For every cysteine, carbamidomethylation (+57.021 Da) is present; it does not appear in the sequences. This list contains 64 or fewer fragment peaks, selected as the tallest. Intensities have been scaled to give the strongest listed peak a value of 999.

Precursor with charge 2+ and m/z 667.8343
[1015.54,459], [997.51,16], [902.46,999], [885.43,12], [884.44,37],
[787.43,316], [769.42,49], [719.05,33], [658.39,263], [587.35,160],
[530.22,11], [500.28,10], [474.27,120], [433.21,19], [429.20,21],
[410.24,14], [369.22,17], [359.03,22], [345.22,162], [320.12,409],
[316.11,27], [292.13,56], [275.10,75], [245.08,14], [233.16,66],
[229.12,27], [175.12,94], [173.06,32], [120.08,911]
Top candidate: N(deam)GFIDEALEGLR (0.98)
Modifications: deamidation on N1
Chemical formula: C58H91N15O21
Precursor error: +2.0 ppm
Intensity explained: 93%
Backbone bonds with an ion: 9 of 11
Measured neutral mass: 1333.654 Da
Stretches of unproven order: N1-G2, G10-L11
Fragment matches:
  120.08 Imm-F
  173.06 b2
  175.12 y1
  229.12 int. ID
  245.08 int. DE
  292.13 a3
  316.11 int. DEA
  320.12 b3
  345.22 y3
  429.20 int. IDEA
  433.21 b4
  474.27 y4
  530.22 b5-H2O
  587.35 y5
  658.39 y6
  769.42 y7-H2O
  787.43 y7
  885.43 y8-NH3
  902.46 y8
  1015.54 y9

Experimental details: This one is from Sordaria macrospora. Sample details: strain: R19027 (wild type); genotype: wild type; genome: PRJNA391581; material: mycelium; time: 7 days; medium: BMM liquid medium; method: trypsin digestion, pH 8. For digestion, trypsin was used.